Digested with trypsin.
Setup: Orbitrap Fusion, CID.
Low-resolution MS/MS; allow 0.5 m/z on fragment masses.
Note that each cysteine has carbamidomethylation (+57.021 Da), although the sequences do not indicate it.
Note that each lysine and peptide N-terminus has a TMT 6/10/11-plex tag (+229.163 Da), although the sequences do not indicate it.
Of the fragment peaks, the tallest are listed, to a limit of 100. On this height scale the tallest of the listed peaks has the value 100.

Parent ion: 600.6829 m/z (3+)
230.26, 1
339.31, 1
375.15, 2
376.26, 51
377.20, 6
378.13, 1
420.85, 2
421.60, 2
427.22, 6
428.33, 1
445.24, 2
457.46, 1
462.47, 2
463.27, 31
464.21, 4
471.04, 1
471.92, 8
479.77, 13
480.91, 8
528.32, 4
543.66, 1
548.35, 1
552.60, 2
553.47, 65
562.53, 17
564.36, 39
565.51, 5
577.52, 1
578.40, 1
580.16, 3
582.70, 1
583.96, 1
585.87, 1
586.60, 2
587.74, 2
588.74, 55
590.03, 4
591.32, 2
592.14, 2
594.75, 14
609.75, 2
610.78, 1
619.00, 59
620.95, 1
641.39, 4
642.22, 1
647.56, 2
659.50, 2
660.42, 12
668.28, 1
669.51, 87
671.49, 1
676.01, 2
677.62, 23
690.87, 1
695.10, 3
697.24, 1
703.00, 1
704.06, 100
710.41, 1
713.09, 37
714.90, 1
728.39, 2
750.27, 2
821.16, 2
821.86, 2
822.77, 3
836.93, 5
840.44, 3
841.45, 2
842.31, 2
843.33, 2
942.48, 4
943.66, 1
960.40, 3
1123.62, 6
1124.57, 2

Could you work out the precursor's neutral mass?
1799.027 Da [(m/z − 1.00728) × 3].

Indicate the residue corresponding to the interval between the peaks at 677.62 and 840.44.
Subtraction gives 162.82, which matches the residue mass of tyrosine (Y) (163.06).

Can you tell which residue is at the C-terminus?
Lysine [K].

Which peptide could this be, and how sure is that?
VGAAISMTYITSK
Confidence in the match: 0.99

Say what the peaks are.
704.06 -> b12-H2O 2+; 669.51 -> b11 2+; 553.47 -> b9-H2O 2+; 619.00 -> b10 2+; 376.26 -> y1; 564.36 -> y3; 713.09 -> b12 2+; 463.27 -> y2; 677.62 -> y4; 562.53 -> b9 2+; 594.75 -> prec-H2O 3+; 660.42 -> y4-NH3 or b11-H2O 2+; 377.20 -> y1 isotope; 1123.62 -> b9; 565.51 -> y3 isotope; 641.39 -> b5; 464.21 -> y2 isotope; 942.48 -> b8-H2O; 528.32 -> b4; 960.40 -> b8; 840.44 -> y5; 728.39 -> b6; 1124.57 -> b9 isotope; 642.22 -> b5 isotope; 943.66 -> b8-H2O isotope

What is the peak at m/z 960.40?
The peak at m/z 960.40 is b8: the first 8 residues (VGAAISMT), charge 1+.